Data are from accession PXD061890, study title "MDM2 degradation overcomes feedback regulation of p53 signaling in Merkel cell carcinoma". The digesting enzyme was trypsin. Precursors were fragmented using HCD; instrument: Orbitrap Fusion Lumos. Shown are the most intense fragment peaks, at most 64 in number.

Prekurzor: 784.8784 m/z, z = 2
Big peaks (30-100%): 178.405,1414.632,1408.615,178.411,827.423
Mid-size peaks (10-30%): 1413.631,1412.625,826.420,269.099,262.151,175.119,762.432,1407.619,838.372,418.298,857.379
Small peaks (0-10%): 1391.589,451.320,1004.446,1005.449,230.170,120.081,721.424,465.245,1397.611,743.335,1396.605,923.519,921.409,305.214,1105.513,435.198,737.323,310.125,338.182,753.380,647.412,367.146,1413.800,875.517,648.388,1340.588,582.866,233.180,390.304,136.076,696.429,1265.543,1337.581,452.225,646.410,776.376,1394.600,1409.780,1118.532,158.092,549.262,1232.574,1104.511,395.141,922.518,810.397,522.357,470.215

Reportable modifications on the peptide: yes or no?
Yes (a TMTpro tag on the N-terminus and carbamidomethylation on C1).

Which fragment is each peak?
120.081 (imm(F)) | 136.076 (imm(Y)) | 158.092 (y1-NH3) | 175.119 (y1) | 305.214 (whole tag) | 338.182 (y2) | 435.198 (y3-NH3) | 452.225 (y3) | 465.245 (b1) | 743.335 (b3) | 826.420 (y6) | 857.379 (b4) | 1004.446 (b5) | 1005.449 (b5 13C) | 1104.511 (y8)

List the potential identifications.
(tmtpro)-C(cam)YDNFINYR - secure, 99%

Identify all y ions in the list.
y1, y2, y3, y6 and y8.

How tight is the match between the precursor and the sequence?
The m/z calculates to 784.8780, so the error is +0.5 ppm.